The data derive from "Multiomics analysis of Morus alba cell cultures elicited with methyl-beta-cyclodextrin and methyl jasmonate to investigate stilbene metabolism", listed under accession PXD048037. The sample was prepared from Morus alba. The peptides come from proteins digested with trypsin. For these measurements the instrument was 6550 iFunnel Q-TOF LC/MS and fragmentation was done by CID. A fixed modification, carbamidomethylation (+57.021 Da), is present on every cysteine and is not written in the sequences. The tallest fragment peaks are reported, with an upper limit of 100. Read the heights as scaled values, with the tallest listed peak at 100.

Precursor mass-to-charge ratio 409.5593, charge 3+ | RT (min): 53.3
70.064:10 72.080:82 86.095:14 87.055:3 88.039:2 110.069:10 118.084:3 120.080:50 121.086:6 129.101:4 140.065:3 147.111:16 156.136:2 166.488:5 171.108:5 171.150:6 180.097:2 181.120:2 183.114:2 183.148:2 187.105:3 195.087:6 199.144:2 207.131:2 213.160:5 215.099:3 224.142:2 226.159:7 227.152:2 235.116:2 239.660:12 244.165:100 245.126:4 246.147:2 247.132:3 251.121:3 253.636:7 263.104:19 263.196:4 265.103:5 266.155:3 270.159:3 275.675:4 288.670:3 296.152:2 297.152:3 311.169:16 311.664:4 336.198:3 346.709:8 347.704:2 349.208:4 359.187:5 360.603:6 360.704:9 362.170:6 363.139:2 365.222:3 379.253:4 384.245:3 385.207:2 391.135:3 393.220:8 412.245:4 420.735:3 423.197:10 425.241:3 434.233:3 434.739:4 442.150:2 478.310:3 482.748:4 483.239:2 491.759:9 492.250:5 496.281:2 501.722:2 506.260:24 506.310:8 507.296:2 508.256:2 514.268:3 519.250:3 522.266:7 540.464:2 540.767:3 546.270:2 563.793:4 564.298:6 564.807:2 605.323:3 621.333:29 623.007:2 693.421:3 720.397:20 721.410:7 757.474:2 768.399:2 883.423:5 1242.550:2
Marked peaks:
- y_2, 244.17
- Imm-V, 72.08
- Imm-F, 120.08
- b_6, 621.33
- y_4, 506.26
- b_7, 720.40
- y_1, 147.11
- b_6++, 311.17
- Imm-L/I, 86.10
- internal-HGID, 423.20
- Imm-H, 110.07
- Imm-P, 70.06
- b_9++, 491.76
- b_7++, 360.70
- b_5, 506.31
- b_4, 393.22
- y_4++, 253.64
- internal-DVF, 362.17
- y_10++ iso1, 564.30
- internal-HG, 195.09
- a_2, 171.15
- y_3, 359.19
- b_9-H2O++, 482.75
- y_10++, 563.79
- y_1-H2O, 129.10
- internal-DV, 215.10
- a_5, 478.31
- b_3, 336.20
- internal-DV-CO, 187.11
- b_8++, 434.23
- b_8-H2O++, 425.24
- y_5, 605.32
- y_9++, 514.27
- y_3++, 180.10
- b_2, 199.14
- internal-GIDV, 385.21
- Imm-D, 88.04
Putative peptide: VVHGIDVFDPK selected as M+1
ID confidence: 0.90
Molecular formula: C57H88N14O16
Monoisotopic mass: 1224.6503 Da
Explained intensity: 68%
Backbone bonds with an ion: 10 of 10
Measured neutral mass: 1225.656 Da (M+1 peak)
Residues the ladder does not order: none